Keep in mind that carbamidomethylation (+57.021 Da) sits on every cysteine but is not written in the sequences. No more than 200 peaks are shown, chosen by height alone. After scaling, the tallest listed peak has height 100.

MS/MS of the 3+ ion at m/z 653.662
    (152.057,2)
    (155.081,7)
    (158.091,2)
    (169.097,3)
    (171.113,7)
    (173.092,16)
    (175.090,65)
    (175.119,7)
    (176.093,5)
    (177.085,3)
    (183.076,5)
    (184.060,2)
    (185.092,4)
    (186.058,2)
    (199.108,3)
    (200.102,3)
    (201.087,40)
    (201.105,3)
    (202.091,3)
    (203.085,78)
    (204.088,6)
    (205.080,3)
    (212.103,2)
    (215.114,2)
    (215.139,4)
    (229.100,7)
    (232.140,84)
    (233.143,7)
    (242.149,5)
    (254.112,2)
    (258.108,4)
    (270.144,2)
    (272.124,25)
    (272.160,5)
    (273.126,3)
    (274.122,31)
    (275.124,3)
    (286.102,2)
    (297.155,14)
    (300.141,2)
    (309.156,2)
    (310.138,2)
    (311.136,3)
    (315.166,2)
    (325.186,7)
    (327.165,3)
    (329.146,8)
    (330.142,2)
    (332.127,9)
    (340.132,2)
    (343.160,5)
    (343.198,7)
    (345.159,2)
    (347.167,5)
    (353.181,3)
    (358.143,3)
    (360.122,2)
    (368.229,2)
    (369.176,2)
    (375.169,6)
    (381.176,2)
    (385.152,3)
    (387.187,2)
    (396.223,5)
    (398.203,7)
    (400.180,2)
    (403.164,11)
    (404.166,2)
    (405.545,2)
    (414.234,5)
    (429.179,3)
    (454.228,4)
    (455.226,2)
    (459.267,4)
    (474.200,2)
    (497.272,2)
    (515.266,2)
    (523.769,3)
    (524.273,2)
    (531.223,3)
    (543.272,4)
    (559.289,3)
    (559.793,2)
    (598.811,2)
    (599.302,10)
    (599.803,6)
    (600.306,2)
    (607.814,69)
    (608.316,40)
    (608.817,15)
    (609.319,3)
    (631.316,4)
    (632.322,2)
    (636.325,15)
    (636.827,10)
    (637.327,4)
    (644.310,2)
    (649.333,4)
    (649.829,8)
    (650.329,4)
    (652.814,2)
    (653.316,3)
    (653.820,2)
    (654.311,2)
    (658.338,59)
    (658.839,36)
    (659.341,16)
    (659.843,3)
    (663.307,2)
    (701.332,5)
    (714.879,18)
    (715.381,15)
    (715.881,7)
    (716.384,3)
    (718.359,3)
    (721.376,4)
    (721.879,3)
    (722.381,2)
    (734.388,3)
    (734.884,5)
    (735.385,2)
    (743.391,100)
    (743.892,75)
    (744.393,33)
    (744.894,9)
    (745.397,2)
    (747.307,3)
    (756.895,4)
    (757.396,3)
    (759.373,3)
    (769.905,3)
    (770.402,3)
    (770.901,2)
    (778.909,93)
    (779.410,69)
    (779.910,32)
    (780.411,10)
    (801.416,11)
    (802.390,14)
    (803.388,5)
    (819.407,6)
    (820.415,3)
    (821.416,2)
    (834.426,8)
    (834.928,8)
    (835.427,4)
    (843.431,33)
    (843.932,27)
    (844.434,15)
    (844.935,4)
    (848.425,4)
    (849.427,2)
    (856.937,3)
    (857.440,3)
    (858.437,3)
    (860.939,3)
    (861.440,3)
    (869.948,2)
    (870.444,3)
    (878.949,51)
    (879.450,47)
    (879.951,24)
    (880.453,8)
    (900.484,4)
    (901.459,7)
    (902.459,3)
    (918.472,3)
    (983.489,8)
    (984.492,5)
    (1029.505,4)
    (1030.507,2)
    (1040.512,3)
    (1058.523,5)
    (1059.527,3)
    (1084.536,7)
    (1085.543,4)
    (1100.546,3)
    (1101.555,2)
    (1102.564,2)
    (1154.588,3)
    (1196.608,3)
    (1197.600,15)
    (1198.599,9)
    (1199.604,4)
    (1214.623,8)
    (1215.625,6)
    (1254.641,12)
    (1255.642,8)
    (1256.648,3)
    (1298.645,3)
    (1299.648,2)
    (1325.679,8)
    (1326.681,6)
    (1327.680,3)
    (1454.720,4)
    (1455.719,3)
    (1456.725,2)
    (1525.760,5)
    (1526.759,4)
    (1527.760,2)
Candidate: AMAEAGITPAQVTGTGRDGR
Certainty: 0.99
Other possibilities: -
PTMs: none; Formula: C79H135N27O29S; Matched intensity: 82%; Bond coverage: 16 of 19; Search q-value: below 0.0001; From protein: Dihydrolipoyllysine-residue succinyltransferase component of 2-oxoglutarate dehydrogenase complex (sucB, Q5LXC8); Order taken from the database: A1-M2, T15-R17
Labelled peaks: 158.091 y1-NH3, 169.097 internal PA, 171.113 internal GI, 173.092 internal AE-CO, 175.090 a2, 175.119 y1, 176.093 a2 M+1, 183.076 internal AE-H2O, 199.108 internal TP, 200.102 internal AQ, 201.087 internal AE, 202.091 internal AE M+1, 203.085 b2, 204.088 b2 M+1, 215.114 y2-NH3, 215.139 internal IT, 232.140 y2, 233.143 y2 M+1, 242.149 internal AGI, 254.112 internal AEA-H2O, 258.108 internal EAG, 270.144 internal TPA, 272.124 internal AEA, 272.160 internal GIT, 273.126 internal AEA M+1, 274.122 b3, 275.124 b3 M+1, 297.155 internal PAQ, 329.146 internal AEAG, 330.142 y3-NH3, 332.127 internal MAE, 343.198 internal AGIT, 347.167 y3, 375.169 a4, 385.152 b4-H2O, 396.223 internal PAQV, 398.203 internal TPAQ, 403.164 b4, 404.166 b4 M+1, 474.200 b5, 497.272 internal PAQVT, 523.769 y10^2+, 524.273 y10^2+ M+1, 531.223 b6, 559.289 y11^2+, 559.793 y11^2+ M+1, 598.811 y12-H2O^2+, 599.302 y12-NH3^2+, 599.803 y12-NH3^2+ M+1, 600.306 y12-NH3^2+ M+2, 607.814 y12^2+, 608.316 y12^2+ M+1, 608.817 y12^2+ M+2, 609.319 y12^2+ M+3, 644.310 b7, 649.333 y13-H2O^2+, 649.829 y13-NH3^2+, 650.329 y13-NH3^2+ M+1, 658.338 y13^2+, 658.839 y13^2+ M+1, 659.341 y13^2+ M+2, 659.843 y13^2+ M+3, 701.332 y7-NH3, 714.879 y14^2+, 715.381 y14^2+ M+1, 715.881 y14^2+ M+2, 716.384 y14^2+ M+3, 718.359 y7, 734.388 y15-H2O^2+, 734.884 y15-NH3^2+, 735.385 y15-NH3^2+ M+1, 743.391 y15^2+, 743.892 y15^2+ M+1, 744.393 y15^2+ M+2, 744.894 y15^2+ M+3, 769.905 y16-H2O^2+, 770.402 y16-H2O^2+ M+1, 770.901 y16-H2O^2+ M+2, 778.909 y16^2+, 779.410 y16^2+ M+1, 779.910 y16^2+ M+2, 780.411 y16^2+ M+3, 819.407 y8, 820.415 y8 M+1, 821.416 y8 M+2, 834.426 y17-H2O^2+, 834.928 y17-H2O^2+ M+1, 835.427 y17-H2O^2+ M+2, 843.431 y17^2+, 843.932 y17^2+ M+1, 844.434 y17^2+ M+2, 844.935 y17^2+ M+3, 869.948 y18-H2O^2+, 870.444 y18-NH3^2+, 878.949 y18^2+, 879.450 y18^2+ M+1, 879.951 y18^2+ M+2, 880.453 y18^2+ M+3, 918.472 y9, 1029.505 y10-NH3, 1030.507 y10-NH3 M+1, 1100.546 y11-NH3, 1101.555 y11-NH3 M+1, 1102.564 y11-NH3 M+2, 1196.608 y12-H2O, 1197.600 y12-NH3, 1198.599 y12-NH3 M+1, 1199.604 y12-NH3 M+2, 1214.623 y12, 1215.625 y12 M+1, 1298.645 b14, 1299.648 b14 M+1
Likely interfering peptide: TTTTVGLGDGLNR (2+, m/z 652.84): 459.267 y4, 631.316 y6, 801.416 y8, 900.484 y9

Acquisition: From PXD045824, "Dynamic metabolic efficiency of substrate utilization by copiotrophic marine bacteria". The study's record names Alteromonas macleodii and Ruegeria pomeroyi DSS-3. Conditions of this sample: strain: DSS-3; material: cells; medium: glucose + acetate. Proteins were proteolysed with trypsin. Acquisition was done on Orbitrap Fusion.